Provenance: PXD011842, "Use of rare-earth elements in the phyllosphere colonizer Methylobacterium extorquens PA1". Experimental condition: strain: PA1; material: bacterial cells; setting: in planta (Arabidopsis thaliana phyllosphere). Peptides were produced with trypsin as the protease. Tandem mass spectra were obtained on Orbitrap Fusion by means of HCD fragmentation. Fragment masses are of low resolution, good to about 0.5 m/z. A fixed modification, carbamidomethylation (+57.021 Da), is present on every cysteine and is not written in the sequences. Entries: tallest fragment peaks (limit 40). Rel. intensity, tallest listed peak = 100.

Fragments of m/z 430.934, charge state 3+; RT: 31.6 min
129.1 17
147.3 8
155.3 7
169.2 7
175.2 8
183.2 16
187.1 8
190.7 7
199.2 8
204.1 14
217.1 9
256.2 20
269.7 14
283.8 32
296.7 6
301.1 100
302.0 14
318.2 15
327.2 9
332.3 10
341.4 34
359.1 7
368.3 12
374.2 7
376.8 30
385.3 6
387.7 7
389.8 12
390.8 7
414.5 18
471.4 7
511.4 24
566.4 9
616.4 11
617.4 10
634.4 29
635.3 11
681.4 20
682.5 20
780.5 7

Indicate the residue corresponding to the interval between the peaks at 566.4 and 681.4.
Taking the difference yields 115.0, in agreement with aspartate (D), residue mass 115.0.

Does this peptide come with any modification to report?
No, there is none to report.

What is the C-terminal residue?
That is lysine (K).

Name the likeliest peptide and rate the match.
RKLPADVPLPGK (very strong, 99%)

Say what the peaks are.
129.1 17 a1+ or y1-H2O+
147.3 8 y1+
155.3 7 ?
169.2 7 ?
175.2 8 ?
183.2 16 ?
187.1 8 y2-NH3+
190.7 7 ?
199.2 8 ?
204.1 14 y2+
217.1 9 ?
256.2 20 y5++
269.7 14 ?
283.8 32 b5++
296.7 6 ?
301.1 100 y3+
302.0 14 ?
318.2 15 ?
327.2 9 ?
332.3 10 b6-H2O++
341.4 34 b6++
359.1 7 ?
368.3 12 ?
374.2 7 ?
376.8 30 ?
385.3 6 ?
387.7 7 ?
389.8 12 y8-H2O++
390.8 7 ?
414.5 18 ?
471.4 7 ?
511.4 24 y5+
566.4 9 b5+
616.4 11 ?
617.4 10 ?
634.4 29 ?
635.3 11 ?
681.4 20 b6+
682.5 20 ?
780.5 7 b7+

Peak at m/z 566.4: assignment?
That's b5+ at m/z 566.4, in other words the first 5 residues (RKLPA), charge 1+.

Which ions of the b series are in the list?
b5, b6 and b7.

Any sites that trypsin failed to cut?
Missed after R1 and K2; count 2.

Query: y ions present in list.
y1, y2, y3 and y5.